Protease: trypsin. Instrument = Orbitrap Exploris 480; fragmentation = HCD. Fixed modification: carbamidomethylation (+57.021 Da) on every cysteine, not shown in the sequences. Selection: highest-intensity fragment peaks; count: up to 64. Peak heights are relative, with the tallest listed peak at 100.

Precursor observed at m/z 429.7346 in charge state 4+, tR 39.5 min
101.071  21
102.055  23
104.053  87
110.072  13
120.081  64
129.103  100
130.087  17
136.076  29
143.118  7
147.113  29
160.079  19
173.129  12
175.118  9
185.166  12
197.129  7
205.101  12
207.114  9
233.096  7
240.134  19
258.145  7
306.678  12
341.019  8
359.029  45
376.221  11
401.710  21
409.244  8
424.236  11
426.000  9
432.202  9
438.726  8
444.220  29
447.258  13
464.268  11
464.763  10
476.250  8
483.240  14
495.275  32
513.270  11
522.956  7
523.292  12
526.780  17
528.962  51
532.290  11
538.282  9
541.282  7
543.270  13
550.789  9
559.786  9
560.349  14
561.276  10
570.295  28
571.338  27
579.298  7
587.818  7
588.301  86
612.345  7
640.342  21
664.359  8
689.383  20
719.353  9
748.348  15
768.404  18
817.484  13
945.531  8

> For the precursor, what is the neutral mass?
1714.909 Da, from (m/z − 1.00728) × 4.

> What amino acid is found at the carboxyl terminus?
K, that is, lysine.

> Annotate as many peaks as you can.
mz,ion
129.103,y1-H2O
104.053,imm. M
528.962,y14+++
495.275,y13+++
147.113,y1
444.220,int. TARD
571.338,y10++
102.055,imm. E
101.071,imm. Q
689.383,y6
130.087,y1-NH3
560.349,y5
447.258,y4
817.484,y7
205.101,a2
376.221,y3
464.268,y8-H2O++
464.763,y8-NH3++
945.531,y8
409.244,y7++
258.145,y2-NH3
233.096,b2

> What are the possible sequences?
MTARDPVQKELATQK, probability 0.99

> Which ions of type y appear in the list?
y1, y3, y4, y5, y6, y7, y8, y10, y13 and y14.

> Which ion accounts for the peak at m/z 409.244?
The identity of the m/z 409.244 peak is y7++: the last 7 residues (KELATQK), charge 2+.